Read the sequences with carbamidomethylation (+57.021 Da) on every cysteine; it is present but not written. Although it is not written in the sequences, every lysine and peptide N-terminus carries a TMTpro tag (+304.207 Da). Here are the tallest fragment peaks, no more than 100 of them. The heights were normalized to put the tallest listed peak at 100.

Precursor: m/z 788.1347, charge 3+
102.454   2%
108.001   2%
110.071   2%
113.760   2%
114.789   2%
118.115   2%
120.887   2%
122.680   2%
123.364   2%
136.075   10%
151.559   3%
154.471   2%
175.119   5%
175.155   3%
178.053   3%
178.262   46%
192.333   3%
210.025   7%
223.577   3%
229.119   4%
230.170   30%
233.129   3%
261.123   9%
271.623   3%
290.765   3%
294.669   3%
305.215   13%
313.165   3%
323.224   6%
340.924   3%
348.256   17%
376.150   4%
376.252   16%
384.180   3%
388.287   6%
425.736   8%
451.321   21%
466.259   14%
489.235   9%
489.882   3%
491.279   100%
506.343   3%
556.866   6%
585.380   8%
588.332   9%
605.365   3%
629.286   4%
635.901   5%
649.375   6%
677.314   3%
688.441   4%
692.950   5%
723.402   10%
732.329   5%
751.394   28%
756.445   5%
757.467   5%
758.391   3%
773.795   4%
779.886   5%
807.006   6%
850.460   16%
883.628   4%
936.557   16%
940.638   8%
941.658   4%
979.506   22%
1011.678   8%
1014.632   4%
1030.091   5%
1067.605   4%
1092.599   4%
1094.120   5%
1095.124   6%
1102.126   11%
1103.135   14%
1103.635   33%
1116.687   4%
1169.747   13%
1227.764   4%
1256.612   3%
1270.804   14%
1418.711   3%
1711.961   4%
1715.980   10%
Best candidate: ADPYVEITGTAGKK
Assignment confidence: near certain, 99%
Modified residues: only the fixed ones; Monoisotopic mass: 2361.3725 Da; Precursor mass error: +4.1 ppm; Share of listed intensity explained: 52%; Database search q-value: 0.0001; Protein match: Deoxynucleoside triphosphate triphosphohydrolase SAMHD1 (Samhd1, Q60710); Position in protein: 436-449; Measured neutral mass: 2361.382 Da; Order taken from the database: none
Peak assignments: 491.28 [b2]; 751.39 [b4]; 979.51 [b6]; 451.32 [y1]; 348.26 [a1]; 936.56 [y12²⁺]; 850.46 [b5]; 376.25 [b1]; 1270.80 [y7]; 305.22 [cleaved tag]; 1169.75 [y6]; 136.08 [immonium Y]; 723.40 [a4]; 261.12 [int. PY]; 588.33 [b3]; 489.24 [int. PYVE]; 940.64 [y3]; 1011.68 [y4]; 585.38 [y6²⁺]; 556.87 [y5²⁺]; 635.90 [y7²⁺]; 1092.60 [b7]; 883.63 [y2]; 229.12 [int. VE]; 376.15 [int. DPY]; 506.34 [y4²⁺]; 233.13 [int. PY-CO]

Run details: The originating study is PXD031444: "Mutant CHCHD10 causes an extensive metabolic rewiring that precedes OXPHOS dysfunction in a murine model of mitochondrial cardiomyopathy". The sample was prepared from Mus musculus. Sample details: material: heart. Protease: trypsin. MS/MS on Orbitrap Fusion Lumos, fragmentation by HCD.